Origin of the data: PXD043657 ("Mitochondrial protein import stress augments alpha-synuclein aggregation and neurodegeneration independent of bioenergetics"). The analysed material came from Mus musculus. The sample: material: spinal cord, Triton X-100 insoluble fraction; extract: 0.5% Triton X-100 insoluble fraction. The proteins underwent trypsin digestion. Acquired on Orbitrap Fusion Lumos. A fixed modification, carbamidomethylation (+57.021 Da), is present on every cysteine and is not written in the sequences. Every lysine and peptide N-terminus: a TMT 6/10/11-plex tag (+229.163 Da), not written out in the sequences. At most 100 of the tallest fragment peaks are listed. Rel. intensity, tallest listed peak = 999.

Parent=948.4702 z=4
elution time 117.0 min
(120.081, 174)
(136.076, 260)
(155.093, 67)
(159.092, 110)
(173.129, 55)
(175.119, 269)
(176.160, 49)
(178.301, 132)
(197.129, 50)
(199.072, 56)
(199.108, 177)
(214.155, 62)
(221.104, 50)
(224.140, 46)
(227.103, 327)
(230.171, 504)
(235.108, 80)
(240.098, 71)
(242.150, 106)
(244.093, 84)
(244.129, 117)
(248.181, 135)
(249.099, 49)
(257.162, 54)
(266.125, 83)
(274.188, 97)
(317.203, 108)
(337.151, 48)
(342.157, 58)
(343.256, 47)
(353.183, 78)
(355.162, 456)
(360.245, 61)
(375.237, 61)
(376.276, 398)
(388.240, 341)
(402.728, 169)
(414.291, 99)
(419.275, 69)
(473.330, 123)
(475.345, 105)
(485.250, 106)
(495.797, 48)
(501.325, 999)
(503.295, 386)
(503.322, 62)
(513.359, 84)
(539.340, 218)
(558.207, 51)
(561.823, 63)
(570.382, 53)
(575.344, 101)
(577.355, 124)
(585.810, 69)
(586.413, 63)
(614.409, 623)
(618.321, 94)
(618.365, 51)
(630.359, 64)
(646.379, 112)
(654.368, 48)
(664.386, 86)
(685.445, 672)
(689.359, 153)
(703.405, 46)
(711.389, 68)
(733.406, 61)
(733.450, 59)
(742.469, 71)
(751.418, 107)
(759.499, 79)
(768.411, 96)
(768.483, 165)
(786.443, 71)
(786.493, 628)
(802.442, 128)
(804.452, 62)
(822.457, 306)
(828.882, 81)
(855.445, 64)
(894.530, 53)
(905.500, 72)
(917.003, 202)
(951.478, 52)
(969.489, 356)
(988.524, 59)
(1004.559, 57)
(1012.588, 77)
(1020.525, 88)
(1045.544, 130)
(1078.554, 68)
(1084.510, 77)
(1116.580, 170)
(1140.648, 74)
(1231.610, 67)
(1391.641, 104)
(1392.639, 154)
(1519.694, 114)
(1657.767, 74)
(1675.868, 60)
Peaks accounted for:
376.276,y(1)+
539.340,y(2)+
654.368,y(3)+
711.389,y(4)+
768.411,y(5)+
855.445,y(6)+
485.250,y(8)++
343.256,b(1)+
414.291,b(2)+
577.355,b(3)+
664.386,b(4)+
751.418,b(5)+
822.457,b(6)+
969.489,b(7)+
646.379,b(4)-H2O+
733.406,b(5)-H2O+
804.452,b(6)-H2O+
905.500,b(7)-CH4SO+
951.478,b(7)-H2O+
120.081,immonium F
136.076,immonium Y
230.171,cleaved tag
Matches:
1. LAYSSAM(ox)LSSAESSLDFSQSSSLLNGGSGGDYK	0.90
Modified residues: oxidation on M7
Formula: C156[13C]8H258N38[15N]2O60S
Calculated monoisotopic mass: 3789.8297 Da
Error: +5.8 ppm
Protein: Neurofilament medium polypeptide (Nefm, P08553)
Organism: Mus musculus
Precursor neutral mass: 3789.852 Da